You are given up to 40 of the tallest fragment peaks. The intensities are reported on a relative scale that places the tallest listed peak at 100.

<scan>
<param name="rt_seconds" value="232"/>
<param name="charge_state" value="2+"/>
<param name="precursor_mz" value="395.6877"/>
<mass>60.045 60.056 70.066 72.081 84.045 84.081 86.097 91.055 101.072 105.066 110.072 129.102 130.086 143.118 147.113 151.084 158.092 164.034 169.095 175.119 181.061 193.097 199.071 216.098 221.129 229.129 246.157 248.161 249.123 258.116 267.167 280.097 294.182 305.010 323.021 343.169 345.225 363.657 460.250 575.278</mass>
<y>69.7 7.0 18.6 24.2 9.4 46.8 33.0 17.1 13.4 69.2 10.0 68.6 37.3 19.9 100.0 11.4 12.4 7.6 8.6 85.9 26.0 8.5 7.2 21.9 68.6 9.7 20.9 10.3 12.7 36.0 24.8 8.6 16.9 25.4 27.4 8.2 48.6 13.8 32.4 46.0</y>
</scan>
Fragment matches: 175.119 -> y1+ | 246.157 -> y2+ | 345.225 -> y3+ | 460.250 -> y4+ | 575.278 -> y5+ | 216.098 -> b2+ | 158.092 -> y1-NH3+ | 229.129 -> y2-NH3+ | 343.169 -> y6-H2O++ | 199.071 -> b2-NH3+ | 60.045 -> a1+ | 72.081 -> Imm-V | 84.045 -> Imm-Q-NH3 | 101.072 -> Imm-Q
Hits:
  SQDDVAR: 98%
PTMs: none
Formula: C30H51N11O14
Calculated monoisotopic mass: 789.3617 Da
Matched intensity: 36%
Bond coverage: 5 of 6
Protein's organism: Mus musculus
Measured neutral mass: 789.361 Da

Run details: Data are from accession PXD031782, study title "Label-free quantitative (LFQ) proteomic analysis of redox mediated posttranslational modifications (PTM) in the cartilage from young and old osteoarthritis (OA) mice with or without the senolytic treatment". The sample comes from Mus musculus. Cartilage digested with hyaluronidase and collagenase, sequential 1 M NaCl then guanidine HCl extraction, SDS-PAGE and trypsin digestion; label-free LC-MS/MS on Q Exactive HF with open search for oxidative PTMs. The sample: strain: C57BL/6; material: knee joint cartilage; health: osteoarthritis (anterior cruciate ligament transection). Cleaved with trypsin. MS/MS acquired on Q Exactive HF.